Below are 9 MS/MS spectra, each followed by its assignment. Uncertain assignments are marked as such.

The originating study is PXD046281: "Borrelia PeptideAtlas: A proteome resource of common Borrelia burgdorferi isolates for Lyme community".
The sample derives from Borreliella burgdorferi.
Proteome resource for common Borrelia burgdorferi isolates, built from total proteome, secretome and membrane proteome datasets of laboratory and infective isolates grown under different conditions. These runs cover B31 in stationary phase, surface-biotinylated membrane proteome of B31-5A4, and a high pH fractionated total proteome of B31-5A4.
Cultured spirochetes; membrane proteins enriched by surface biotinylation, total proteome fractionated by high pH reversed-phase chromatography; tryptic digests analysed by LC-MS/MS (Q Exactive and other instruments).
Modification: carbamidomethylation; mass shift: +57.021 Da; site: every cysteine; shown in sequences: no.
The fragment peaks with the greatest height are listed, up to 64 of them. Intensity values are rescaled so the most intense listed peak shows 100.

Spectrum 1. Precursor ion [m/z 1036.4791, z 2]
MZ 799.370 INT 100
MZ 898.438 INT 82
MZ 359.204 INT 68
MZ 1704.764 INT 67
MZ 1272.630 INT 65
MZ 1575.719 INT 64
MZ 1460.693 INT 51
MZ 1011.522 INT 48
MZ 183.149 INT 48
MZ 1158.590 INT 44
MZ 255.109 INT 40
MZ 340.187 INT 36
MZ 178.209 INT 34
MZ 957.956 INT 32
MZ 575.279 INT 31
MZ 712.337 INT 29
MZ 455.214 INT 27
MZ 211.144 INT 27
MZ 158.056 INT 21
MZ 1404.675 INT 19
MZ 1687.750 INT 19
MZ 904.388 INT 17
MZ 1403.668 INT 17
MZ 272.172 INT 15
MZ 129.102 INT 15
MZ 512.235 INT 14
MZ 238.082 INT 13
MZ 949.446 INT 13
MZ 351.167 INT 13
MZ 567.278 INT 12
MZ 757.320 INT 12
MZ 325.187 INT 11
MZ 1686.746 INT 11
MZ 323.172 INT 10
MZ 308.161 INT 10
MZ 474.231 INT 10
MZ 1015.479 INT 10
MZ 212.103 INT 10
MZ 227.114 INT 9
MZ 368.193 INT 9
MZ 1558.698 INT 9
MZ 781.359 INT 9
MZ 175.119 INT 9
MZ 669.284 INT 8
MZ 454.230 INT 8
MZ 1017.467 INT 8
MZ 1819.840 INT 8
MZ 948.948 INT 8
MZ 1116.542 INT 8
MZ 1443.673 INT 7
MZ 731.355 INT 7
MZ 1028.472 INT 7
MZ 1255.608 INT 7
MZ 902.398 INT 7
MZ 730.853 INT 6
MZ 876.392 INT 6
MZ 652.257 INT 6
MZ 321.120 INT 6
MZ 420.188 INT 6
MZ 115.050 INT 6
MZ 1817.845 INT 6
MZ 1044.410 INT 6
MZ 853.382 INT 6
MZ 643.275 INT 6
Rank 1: (+42.01)-NPIEDGMNFIVSHTDSPR isolated at M+1 (prob. 70%) or (+42.01)-N(+0.98)PIEDGMNFIVSHTDSPR (prob. 15%)
The 1 Da shift has two readings: isotope or deamidation.
Fragment annotation for the leading candidate:
y(1): 175.119
int(PI-CO): 183.149
int(PI): 211.144
y(2): 272.172
int(PIE): 340.187
y(3): 359.204
int(PIED): 455.214
y(4): 474.231
int(PIEDG): 512.235
y(5): 575.279
int(PIEDGM): 643.275
y(6): 712.337
y(13)(2+): 730.853
y(13)(2+)+i: 731.355
y(7)-H2O: 781.359
y(7): 799.370
y(8): 898.438
y(17)-NH3(2+): 949.446
y(17)(2+): 957.956
y(9): 1011.522
y(10): 1158.590
y(12): 1403.668
y(12)+i: 1404.675
y(13)-NH3: 1443.673
y(13): 1460.693
y(14)-NH3: 1558.698
y(14): 1575.719
y(15)-H2O: 1686.746
y(15)-NH3: 1687.750
y(15): 1704.764
y(16): 1817.845

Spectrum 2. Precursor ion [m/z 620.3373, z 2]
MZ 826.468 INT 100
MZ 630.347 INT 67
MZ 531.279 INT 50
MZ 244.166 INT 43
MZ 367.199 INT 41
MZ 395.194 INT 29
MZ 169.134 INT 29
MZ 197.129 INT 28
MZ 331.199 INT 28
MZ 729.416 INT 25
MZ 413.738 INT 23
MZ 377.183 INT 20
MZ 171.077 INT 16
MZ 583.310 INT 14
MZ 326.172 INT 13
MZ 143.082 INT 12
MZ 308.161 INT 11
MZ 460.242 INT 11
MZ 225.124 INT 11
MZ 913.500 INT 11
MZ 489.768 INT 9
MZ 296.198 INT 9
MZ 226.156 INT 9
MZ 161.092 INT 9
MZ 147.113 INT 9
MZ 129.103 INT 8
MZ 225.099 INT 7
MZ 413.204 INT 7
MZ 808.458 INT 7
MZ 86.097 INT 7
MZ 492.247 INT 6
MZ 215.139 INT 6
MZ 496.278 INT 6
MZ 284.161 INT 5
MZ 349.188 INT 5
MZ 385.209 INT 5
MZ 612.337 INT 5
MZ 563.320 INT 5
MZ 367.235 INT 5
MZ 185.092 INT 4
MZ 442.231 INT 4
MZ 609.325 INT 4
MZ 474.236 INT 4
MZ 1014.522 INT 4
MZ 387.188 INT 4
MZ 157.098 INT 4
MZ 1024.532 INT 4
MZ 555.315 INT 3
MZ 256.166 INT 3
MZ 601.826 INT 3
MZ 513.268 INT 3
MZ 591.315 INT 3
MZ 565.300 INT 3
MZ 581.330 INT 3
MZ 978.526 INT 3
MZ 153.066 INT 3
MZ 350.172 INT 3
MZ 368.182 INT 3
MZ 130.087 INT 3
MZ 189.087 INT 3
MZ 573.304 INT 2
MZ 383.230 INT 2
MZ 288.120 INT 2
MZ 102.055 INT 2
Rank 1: (-18.01)-ELTSPVVAESPK isolated at M+1 (prob. 99%)
Theoretical neutral mass: 1237.6554 Da
Fragment annotation:
immonium L/I: 86.097
immonium E: 102.055
y(1)-H2O: 129.103
y(1)-NH3: 130.087
y(1): 147.113
int(SP-CO): 157.098
int(TS-CO): 161.092
int(TS-H2O): 171.077
int(SP): 185.092
int(TS): 189.087
a(2): 197.129
int(LT): 215.139
b(2): 225.124
y(2)-H2O: 226.156
y(2): 244.166
int(SPV): 284.161
int(AES): 288.120
int(PVV): 296.198
b(3)-H2O: 308.161
b(3): 326.172
y(3): 331.199
int(PVVA): 367.235
int(SPVV): 383.230
a(4): 385.209
int(VAES): 387.188
b(4)-H2O: 395.194
b(4): 413.204
y(8)(2+): 413.738
y(4)-H2O: 442.231
y(4): 460.242
b(5)-H2O: 492.247
int(PVVAE): 496.278
y(5)-H2O: 513.268
y(5): 531.279
y(11)-H2O(2+): 555.315
a(6): 581.330
int(PVVAES): 583.310
b(6)-H2O: 591.315
b(6): 609.325
y(6)-H2O: 612.337
y(6): 630.347
y(7): 729.416
y(8)-H2O: 808.458
y(8): 826.468
y(9): 913.500

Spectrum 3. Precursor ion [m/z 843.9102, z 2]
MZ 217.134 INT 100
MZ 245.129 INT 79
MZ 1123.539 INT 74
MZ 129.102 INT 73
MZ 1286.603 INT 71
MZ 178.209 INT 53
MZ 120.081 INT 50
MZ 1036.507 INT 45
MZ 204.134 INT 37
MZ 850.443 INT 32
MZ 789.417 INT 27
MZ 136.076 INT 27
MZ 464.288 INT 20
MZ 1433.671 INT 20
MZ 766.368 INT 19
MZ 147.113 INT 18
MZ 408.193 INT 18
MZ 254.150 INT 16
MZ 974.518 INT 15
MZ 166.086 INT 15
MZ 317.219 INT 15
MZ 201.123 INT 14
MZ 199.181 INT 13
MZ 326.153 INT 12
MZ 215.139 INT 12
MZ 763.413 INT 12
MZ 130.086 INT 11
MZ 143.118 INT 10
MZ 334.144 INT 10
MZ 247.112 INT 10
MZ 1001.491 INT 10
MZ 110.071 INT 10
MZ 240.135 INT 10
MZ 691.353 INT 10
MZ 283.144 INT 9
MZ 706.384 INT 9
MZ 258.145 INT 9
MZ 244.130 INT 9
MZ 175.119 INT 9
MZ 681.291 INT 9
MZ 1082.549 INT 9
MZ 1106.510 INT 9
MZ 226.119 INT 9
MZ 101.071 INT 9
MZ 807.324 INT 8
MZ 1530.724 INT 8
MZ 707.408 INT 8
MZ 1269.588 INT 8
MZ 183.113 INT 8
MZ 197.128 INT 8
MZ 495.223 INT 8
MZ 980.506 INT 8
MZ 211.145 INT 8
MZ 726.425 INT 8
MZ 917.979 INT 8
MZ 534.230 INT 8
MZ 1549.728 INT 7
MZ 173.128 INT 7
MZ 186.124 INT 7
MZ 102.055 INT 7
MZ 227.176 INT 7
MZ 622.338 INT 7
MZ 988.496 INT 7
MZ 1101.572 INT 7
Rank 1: (+42.01)-IPFYSGESGNQFLGK isolated at M+1 (prob. 99%)
Theoretical neutral mass: 1684.8097 Da
Fragment annotation:
immonium Q: 101.071
immonium E: 102.055
immonium F: 120.081
y(1)-H2O: 129.102
y(1)-NH3: 130.086
immonium Y: 136.076
y(1): 147.113
y(2)-H2O: 186.124
y(2): 204.134
y(3): 317.219
int(PFY): 408.193
y(4): 464.288
int(PFYS): 495.223
int(PFYSGE): 681.291
y(6): 706.384
y(7): 763.413
y(8): 850.443
y(10): 1036.507
y(11)-NH3: 1106.510
y(11): 1123.539
y(12)-NH3: 1269.588
y(12): 1286.603
y(13): 1433.671
y(14): 1530.724

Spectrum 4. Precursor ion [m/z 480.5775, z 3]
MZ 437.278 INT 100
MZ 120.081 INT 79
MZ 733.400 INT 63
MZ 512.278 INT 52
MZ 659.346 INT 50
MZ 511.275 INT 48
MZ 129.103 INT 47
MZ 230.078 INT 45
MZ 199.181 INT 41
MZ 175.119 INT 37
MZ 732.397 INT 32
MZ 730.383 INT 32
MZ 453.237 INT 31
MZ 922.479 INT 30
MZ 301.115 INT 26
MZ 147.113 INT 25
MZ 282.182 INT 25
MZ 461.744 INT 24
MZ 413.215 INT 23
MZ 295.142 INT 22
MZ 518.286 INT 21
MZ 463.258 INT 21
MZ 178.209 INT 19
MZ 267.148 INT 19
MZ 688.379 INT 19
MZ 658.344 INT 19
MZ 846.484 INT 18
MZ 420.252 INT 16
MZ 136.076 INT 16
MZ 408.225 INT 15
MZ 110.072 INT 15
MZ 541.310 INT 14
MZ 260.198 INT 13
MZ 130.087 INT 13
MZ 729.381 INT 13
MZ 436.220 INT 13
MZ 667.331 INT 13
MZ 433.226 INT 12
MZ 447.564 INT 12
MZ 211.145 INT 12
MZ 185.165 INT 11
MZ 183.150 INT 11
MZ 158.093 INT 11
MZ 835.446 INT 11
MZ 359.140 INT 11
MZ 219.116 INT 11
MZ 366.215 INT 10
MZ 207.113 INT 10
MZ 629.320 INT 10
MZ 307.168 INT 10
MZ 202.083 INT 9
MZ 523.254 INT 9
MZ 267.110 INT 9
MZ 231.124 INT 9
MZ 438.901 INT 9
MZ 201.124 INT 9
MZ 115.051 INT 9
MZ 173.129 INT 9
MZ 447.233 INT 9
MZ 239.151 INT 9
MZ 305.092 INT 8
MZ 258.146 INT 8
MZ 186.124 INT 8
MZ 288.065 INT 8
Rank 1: not identified

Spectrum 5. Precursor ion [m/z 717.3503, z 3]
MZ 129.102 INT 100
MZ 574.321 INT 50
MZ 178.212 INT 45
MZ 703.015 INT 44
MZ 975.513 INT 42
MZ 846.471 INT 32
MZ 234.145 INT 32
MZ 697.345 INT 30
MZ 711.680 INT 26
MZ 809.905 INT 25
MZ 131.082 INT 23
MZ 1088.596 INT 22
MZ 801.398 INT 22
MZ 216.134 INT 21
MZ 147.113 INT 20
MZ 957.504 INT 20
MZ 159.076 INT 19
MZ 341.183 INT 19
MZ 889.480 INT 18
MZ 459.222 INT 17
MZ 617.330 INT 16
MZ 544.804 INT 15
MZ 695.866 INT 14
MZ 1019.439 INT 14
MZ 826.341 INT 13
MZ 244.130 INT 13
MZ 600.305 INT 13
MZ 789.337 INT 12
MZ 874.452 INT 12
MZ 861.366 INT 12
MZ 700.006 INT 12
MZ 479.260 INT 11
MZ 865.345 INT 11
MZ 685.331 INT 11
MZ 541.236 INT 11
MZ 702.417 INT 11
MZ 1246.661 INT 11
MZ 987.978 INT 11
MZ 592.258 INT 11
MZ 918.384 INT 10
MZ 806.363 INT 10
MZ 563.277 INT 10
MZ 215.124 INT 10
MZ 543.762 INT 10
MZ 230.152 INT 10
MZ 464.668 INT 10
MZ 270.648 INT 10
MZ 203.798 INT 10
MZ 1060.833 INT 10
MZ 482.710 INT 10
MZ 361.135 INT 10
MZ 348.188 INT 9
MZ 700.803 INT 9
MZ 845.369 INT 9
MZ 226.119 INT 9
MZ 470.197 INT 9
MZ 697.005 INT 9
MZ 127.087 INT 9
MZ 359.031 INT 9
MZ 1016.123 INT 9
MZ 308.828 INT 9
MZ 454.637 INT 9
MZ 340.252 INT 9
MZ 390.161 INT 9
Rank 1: (+42.01)-GTSDKNNGSGTLEGSKPDKSK isolated at M+1 (prob. 75%) or (+42.01)-GTSDKNN(+0.98)GSGTLEGSKPDKSK (prob. 20%)
The 1 Da shift has two readings: isotope or deamidation.
Fragment annotation for the leading candidate:
y(1)-H2O: 129.102
y(1): 147.113
y(2)-H2O: 216.134
y(2): 234.145
int(KPD): 341.183
y(9)-H2O(2+): 479.260
y(10)(2+): 544.804
y(5): 574.321
y(14)(2+): 695.866
y(6): 702.417
y(16)-NH3(2+): 801.398
y(16)(2+): 809.905
y(8): 846.471
y(9)-H2O: 957.504
y(9): 975.513
y(10): 1088.596
y(12): 1246.661

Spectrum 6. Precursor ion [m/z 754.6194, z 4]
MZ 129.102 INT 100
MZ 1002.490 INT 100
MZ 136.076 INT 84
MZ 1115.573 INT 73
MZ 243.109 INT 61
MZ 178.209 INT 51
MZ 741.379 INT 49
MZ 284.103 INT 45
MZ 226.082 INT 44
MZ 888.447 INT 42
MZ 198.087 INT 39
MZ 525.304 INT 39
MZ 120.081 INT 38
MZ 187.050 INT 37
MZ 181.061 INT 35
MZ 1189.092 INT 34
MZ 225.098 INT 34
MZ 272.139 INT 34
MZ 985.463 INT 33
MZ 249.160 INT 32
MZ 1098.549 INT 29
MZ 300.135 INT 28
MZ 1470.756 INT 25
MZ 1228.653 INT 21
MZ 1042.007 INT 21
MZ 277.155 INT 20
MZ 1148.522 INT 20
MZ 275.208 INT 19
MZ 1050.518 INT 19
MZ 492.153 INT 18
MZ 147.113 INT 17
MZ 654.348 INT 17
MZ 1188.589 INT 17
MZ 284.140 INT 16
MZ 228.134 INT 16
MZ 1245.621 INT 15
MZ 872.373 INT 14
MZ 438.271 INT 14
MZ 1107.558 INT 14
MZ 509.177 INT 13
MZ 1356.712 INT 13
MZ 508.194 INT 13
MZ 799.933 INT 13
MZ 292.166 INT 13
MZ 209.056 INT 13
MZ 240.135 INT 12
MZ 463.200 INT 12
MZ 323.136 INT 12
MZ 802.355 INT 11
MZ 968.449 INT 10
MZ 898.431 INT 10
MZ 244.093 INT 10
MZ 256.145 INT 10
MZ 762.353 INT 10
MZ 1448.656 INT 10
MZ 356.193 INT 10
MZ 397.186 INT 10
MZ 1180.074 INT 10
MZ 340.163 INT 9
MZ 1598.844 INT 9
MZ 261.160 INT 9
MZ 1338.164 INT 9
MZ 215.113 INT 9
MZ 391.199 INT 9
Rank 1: QNPWIYLN(+0.98)EEEKNQILNFSESYKK (prob. 70%) or QNPWIYLNEEEKNQILNFSESYKK isolated at M+1 (prob. 20%) or none of these (prob. 10%)
The 1 Da shift has two readings: isotope or deamidation.
Fragment annotation for the leading candidate:
immonium F: 120.081
y(1)-H2O: 129.102
immonium Y: 136.076
y(1): 147.113
a(2): 215.113
b(2)-H2O: 225.098
b(2)-NH3: 226.082
int(LN): 228.134
b(2): 243.109
int(IY-CO): 249.160
int(PW-CO): 256.145
y(2): 275.208
int(IY): 277.155
int(PW): 284.140
int(YK): 292.166
b(3)-NH3: 323.136
b(3): 340.163
int(NQI): 356.193
y(3): 438.271
y(4): 525.304
y(5): 654.348
y(6): 741.379
y(13)(2+): 799.933
y(7): 888.447
y(8)-NH3: 985.463
y(8): 1002.490
y(17)-H2O(2+): 1042.007
y(9)-NH3: 1098.549
y(18)(2+): 1107.558
y(9): 1115.573
y(19)-H2O(2+): 1180.074
y(19)(2+): 1189.092
y(10): 1228.653
y(20)(2+): 1245.621
y(11): 1356.712
y(12): 1470.756
y(13): 1598.844

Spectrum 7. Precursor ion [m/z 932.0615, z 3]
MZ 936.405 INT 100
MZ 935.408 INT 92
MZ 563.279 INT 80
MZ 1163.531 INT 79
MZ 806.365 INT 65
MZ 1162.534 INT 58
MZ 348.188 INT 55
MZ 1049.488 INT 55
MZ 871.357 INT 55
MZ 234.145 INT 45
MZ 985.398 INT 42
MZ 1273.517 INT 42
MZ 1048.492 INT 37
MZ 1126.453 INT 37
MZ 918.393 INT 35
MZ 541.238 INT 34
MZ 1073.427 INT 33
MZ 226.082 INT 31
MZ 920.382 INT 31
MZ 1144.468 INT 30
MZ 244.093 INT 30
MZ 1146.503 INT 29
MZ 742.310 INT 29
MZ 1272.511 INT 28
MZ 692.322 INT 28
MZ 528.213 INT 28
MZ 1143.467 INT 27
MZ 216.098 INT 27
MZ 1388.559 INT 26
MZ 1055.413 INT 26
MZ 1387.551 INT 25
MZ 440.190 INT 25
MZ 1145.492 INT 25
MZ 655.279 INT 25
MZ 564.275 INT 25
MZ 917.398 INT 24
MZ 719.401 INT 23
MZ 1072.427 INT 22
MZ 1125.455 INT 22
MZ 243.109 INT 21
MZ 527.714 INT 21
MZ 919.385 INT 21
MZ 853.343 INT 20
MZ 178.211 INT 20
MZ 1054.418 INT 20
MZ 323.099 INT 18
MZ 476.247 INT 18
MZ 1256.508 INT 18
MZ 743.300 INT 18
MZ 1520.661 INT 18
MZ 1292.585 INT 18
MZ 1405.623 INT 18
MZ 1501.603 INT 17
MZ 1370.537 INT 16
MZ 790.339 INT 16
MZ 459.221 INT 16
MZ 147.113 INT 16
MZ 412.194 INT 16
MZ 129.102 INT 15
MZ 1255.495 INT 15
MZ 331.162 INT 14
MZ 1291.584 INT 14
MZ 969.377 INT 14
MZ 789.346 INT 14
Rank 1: no peptide assigned

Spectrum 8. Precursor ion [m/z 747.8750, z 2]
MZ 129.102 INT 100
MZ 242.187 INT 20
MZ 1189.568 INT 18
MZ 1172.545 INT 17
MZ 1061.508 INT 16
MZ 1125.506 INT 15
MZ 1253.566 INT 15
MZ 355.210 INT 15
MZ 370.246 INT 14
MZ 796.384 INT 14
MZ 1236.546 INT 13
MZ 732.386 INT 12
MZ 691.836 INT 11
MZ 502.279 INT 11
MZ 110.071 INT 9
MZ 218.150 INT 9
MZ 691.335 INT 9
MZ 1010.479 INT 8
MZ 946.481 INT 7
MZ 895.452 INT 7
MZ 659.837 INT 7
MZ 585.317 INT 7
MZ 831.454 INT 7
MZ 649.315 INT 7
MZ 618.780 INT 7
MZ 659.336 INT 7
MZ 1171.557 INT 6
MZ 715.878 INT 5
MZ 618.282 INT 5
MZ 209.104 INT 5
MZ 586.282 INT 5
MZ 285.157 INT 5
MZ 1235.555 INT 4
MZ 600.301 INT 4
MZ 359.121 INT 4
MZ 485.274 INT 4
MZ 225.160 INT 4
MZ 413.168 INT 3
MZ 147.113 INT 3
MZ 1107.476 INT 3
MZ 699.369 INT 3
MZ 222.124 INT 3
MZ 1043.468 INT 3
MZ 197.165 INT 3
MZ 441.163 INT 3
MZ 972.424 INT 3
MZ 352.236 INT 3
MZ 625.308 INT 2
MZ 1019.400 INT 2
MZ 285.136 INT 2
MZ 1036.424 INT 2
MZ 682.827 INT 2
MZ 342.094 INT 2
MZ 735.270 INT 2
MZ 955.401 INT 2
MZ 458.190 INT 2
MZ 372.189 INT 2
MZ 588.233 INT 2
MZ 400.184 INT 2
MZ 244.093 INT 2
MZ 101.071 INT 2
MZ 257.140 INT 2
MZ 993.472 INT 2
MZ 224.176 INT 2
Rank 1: LKQDDVFM(+15.99)FHAK (prob. 99%)
Theoretical neutral mass: 1493.7337 Da
Fragment annotation:
immonium Q: 101.071
immonium H: 110.071
y(1)-H2O: 129.102
y(1): 147.113
int(HA): 209.104
y(2): 218.150
b(2)-H2O: 224.176
b(2)-NH3: 225.160
b(2): 242.187
int(QD): 244.093
int(FH-CO): 257.140
int(FH): 285.136
b(3)-H2O: 352.236
y(3): 355.210
int(QDD): 359.121
b(3): 370.246
int(KQD): 372.189
int(QDDV): 458.190
b(4): 485.274
y(4): 502.279
y(5)-CH4SO: 585.317
b(5): 600.301
y(10)-H2O(2+): 618.282
y(10)-NH3(2+): 618.780
y(5): 649.315
y(11)-CH4SO(2+): 659.336
y(11)-CH4SO(2+)+i: 659.837
y(11)-NH3(2+): 682.827
y(11)(2+): 691.335
y(11)(2+)+i: 691.836
b(6): 699.369
precursor-CH4SO(2+): 715.878
y(6)-CH4SO: 732.386
y(6): 796.384
y(7)-CH4SO: 831.454
y(7): 895.452
y(8)-CH4SO: 946.481
b(8): 993.472
y(8): 1010.479
y(9)-CH4SO: 1061.508
y(9): 1125.506
y(10)-CH4SO: 1189.568
y(10)-H2O: 1235.555
y(10)-NH3: 1236.546
y(10): 1253.566

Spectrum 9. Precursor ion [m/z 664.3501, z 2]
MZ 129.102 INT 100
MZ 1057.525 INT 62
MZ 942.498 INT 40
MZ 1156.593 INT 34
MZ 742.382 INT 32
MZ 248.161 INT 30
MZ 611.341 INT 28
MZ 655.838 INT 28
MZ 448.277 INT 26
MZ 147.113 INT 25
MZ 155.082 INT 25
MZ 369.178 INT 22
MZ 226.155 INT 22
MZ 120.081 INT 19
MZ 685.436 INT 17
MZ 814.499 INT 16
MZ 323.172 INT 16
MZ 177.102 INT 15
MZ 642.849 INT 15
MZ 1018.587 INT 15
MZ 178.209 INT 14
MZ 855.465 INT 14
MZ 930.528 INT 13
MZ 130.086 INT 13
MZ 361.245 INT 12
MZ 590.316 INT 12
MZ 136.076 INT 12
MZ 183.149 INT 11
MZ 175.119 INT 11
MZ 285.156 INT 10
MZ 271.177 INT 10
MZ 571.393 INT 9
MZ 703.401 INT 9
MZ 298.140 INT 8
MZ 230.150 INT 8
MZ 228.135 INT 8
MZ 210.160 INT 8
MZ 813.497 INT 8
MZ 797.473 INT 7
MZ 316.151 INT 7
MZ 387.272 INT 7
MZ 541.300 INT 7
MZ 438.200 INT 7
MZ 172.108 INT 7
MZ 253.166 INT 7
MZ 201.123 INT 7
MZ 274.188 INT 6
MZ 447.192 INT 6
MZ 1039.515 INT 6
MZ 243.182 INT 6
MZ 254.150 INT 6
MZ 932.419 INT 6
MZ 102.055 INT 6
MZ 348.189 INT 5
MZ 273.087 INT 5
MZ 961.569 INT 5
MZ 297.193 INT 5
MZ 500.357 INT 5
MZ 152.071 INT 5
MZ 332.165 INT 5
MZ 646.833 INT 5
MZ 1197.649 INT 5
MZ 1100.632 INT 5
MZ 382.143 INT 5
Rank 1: unassigned